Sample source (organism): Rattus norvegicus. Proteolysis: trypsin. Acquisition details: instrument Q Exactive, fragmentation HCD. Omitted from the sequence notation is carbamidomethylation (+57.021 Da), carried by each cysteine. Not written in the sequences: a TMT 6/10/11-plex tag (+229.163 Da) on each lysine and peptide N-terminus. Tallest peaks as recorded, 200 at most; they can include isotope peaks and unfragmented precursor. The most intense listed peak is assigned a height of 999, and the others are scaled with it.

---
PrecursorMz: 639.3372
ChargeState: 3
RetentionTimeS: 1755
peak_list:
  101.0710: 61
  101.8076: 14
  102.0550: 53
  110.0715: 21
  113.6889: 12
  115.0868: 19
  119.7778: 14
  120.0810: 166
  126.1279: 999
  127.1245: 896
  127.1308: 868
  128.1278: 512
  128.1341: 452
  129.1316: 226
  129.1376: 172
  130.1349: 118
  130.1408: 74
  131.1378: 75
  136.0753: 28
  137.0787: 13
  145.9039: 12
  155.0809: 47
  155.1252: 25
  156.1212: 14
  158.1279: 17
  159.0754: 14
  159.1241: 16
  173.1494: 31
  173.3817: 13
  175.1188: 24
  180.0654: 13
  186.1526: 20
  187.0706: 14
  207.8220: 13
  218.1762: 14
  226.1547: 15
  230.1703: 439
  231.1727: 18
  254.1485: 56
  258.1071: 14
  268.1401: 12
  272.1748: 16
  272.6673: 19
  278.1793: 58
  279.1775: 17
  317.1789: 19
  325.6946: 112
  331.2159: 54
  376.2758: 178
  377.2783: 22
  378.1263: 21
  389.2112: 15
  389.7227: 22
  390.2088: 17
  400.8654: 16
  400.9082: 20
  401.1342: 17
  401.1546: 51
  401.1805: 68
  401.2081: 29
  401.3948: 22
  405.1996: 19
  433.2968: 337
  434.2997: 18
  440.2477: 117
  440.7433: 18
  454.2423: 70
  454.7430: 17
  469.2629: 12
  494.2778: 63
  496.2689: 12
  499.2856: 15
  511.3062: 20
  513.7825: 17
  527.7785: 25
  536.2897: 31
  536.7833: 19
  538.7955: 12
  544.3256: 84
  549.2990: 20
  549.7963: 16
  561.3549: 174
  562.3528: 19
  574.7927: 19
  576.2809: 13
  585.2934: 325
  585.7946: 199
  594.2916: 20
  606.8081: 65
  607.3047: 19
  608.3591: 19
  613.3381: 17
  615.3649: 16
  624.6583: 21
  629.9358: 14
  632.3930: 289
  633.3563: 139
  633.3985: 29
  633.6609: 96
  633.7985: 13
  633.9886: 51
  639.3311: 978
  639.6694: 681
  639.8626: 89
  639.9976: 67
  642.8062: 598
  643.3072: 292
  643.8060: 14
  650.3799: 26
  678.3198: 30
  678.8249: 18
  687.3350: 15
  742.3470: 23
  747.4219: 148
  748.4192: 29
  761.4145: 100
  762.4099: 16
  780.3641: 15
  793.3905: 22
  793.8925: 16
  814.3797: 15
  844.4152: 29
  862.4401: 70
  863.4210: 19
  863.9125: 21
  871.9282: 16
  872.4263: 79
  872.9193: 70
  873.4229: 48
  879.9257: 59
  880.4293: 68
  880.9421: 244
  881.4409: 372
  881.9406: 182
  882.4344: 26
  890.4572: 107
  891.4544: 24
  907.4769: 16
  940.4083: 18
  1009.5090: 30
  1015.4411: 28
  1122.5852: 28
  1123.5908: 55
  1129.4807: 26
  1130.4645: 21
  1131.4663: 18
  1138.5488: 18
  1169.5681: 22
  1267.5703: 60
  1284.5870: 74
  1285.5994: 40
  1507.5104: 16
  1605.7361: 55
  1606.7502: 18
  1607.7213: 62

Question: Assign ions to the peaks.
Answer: 126.1279 = reporter ion; 639.3311 = precursor+++; 127.1245 = reporter ion; 127.1308 = reporter ion; 639.6694 = precursor+++ M+1; 642.8062 = b8++; 128.1278 = reporter ion; 128.1341 = reporter ion; 230.1703 = cleaved tag; 433.2968 = y2; 585.2934 = b7++; 643.3072 = b8++ M+1; 632.3930 = y4; 129.1316 = reporter ion; 585.7946 = b7++ M+1; 376.2758 = y1; 561.3549 = y3; 129.1376 = reporter ion; 120.0810 = immonium F; 747.4219 = y5; 633.3563 = b3-NH3; 130.1349 = reporter ion; 325.6946 = b3++; 890.4572 = b5-NH3; 761.4145 = b4-NH3; 633.6609 = precursor-NH3+++; 544.3256 = y3-NH3; 131.1378 = reporter ion; 1284.5870 = b8; 130.1408 = reporter ion; 454.2423 = b5++; 862.4401 = y6; 494.2778 = b2; 101.0710 = immonium Q; 1267.5703 = b8-NH3; 331.2159 = b1; 102.0550 = immonium E; 1285.5994 = b8 M+1; 678.3198 = b9++; 1009.5090 = y7; 748.4192 = y5 M+1; 633.3985 = y4 M+1; 136.0753 = immonium Y; 650.3799 = b3; 527.7785 = b6++; 891.4544 = b5-NH3 M+1; 742.3470 = b10++; 793.3905 = y11++; 377.2783 = y1 M+1; 389.7227 = b4++; 1169.5681 = b7; 378.1263 = int. FDD; 317.1789 = b3-NH3++; 562.3528 = y3 M+1; 272.6673 = y3-NH3++; 678.8249 = b9++ M+1; 1138.5488 = y8; 231.1727 = cleaved tag M+1; 434.2997 = y2 M+1; 454.7430 = b5++ M+1; 793.8925 = y11++ M+1; 907.4769 = b5; 615.3649 = y4-NH3; 258.1071 = int. QE; 187.0706 = int. DA; 643.8060 = b8++ M+2; 159.0754 = int. DA-CO; 576.2809 = b7-H2O++; 633.7985 = y9++

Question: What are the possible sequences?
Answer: TYRQEFDDAQGK
How sure: 99%